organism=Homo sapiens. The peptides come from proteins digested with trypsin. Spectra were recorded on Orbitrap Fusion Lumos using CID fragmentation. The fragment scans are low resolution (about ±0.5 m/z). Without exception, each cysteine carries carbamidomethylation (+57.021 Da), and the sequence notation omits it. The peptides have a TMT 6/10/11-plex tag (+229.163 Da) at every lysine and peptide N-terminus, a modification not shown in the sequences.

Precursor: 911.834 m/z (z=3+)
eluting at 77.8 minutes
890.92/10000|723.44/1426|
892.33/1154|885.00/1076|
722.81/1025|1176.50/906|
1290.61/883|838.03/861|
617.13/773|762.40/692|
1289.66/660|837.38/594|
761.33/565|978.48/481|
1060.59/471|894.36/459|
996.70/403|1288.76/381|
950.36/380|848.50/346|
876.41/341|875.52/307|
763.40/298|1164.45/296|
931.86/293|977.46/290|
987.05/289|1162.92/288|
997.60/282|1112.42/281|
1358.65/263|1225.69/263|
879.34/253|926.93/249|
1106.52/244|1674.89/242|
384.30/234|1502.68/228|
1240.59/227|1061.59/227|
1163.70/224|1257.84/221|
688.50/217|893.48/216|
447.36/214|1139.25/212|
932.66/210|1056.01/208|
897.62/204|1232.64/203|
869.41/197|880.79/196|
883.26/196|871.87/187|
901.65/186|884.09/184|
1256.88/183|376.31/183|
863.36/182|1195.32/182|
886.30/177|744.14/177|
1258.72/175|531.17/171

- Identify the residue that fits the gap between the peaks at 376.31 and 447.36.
  The interval measures 71.05 and matches alanine (A), residue mass 71.04.

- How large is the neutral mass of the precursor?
  The neutral mass is 2732.480 Da, from (m/z − 1.00728) × 3.

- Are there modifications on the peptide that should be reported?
  Yes, it bears oxidation on M14.

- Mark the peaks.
  y_1 = 376.31; y_2 = 447.36; y_4 = 688.50; y_7 = 1060.59; y_9 = 1289.66; b_5 = 762.40; b_6 = 875.52; b_7 = 1232.64; b_9++ = 722.81; b_11++ = 837.38; b_13++ = 950.36; b_5 isotope = 763.40; y_7 isotope = 1061.59

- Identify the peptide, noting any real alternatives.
  DLCSGLKPDTQPQM(ox)IQAK
Probability correct: 99%

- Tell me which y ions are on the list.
  y1, y2, y4, y7 and y9.

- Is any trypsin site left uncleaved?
  Missed sites: 0.

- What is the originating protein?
  Ribonuclease P protein subunit p29 (POP4, O95707), residues 112 to 129.